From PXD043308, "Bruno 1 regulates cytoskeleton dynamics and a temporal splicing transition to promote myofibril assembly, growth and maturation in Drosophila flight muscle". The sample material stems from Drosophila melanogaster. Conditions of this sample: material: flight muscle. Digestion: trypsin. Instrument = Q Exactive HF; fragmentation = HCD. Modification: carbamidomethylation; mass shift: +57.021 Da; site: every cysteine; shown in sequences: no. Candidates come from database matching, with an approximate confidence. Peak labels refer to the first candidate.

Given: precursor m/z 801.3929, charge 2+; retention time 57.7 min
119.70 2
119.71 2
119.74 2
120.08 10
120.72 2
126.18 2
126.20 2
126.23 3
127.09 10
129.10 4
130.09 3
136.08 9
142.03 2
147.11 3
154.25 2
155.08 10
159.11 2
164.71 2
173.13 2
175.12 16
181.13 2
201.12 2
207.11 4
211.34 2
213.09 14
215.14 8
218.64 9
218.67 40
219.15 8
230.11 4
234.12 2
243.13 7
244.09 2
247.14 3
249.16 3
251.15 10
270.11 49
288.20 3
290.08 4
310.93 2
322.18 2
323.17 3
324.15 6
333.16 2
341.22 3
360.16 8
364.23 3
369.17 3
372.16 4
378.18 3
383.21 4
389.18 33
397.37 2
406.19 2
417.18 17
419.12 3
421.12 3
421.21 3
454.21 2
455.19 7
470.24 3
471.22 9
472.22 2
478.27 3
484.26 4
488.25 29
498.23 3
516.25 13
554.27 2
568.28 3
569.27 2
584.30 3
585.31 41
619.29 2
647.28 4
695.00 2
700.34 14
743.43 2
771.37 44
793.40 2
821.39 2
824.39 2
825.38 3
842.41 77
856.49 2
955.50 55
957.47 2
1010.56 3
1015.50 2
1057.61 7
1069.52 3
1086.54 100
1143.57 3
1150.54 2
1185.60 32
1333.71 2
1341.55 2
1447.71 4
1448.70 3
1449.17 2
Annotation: 175.12 = y1 +R, 383.21 = y3 +HA, 484.26 = y4 +T, 585.31 = y5 +T, 700.34 = y6 +D, 771.37 = y7 +A, 842.41 = y8 +A, 955.50 = y9 +L, 1086.54 = y10 +M, 1185.60 = y11 +V, 155.08 = b2 +GP, 270.11 = b3 +D, 417.18 = b4 +F, 516.25 = b5 +V, 647.28 = b6 +M, 568.28 = y5-NH3, 825.38 = y8-NH3, 584.30 = y11-H2O++, 498.23 = b5-H2O, 127.09 = a2, 389.18 = a4, 488.25 = a5, 619.29 = a6, 213.09 = int(PD), 219.15 = int(FV-CO), 247.14 = int(FV), 360.16 = int(PDF), 378.18 = int(FVM), 455.19 = int(DTTH), 120.08 = imm F
Matches:
- GPDFVMLAADTTHAR [99%]
Elemental formula: C69H108N20O22S
Theoretical neutral mass: 1600.7668 Da
Precursor error: +2.8 ppm
Intensity explained: 71%
Bonds covered: 12 of 14
Source protein: Proteasome subunit beta (Prosbeta4, Q9VJJ0)
Position in protein: 9-23
Species: Drosophila melanogaster
Order taken from the database: G1-P2, H13-A14